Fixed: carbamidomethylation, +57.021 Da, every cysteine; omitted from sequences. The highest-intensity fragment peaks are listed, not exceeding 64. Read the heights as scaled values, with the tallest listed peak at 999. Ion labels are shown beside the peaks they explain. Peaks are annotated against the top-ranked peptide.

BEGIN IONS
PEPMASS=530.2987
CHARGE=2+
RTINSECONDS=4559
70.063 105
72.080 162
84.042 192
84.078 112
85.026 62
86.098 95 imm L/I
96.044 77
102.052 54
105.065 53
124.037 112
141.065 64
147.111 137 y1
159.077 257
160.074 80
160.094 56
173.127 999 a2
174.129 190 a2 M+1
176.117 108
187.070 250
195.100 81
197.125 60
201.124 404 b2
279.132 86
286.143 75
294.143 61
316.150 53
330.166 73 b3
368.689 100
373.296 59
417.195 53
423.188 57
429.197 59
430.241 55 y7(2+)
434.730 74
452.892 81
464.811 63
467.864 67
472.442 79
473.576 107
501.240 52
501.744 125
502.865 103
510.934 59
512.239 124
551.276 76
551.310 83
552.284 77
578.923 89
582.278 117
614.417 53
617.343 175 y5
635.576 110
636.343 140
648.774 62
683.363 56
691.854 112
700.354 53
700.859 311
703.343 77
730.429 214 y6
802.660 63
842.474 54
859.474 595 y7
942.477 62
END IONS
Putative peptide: SIELEDLIK [strong]
Chemical formula: C47H82N10O17
Calculated monoisotopic mass: 1058.5859 Da
Error: -2.9 ppm
Matched intensity: 37%
Backbone bonds with an ion: 4 of 8
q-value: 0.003
Source protein: Uncharacterized protein (L484_009331, W9R374)
Measured neutral mass: 1058.583 Da
Order taken from the database: S1-I2, E5-I8

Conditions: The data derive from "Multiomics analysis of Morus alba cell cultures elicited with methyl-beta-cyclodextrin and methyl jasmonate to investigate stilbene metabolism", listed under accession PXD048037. Species: Morus alba. Recorded for this sample: material: suspension culture cells; extract: total protein, phenol extraction, tryptic digest. The peptides come from proteins digested with trypsin. The instrument in this experiment was 6550 iFunnel Q-TOF LC/MS; ions were fragmented by CID.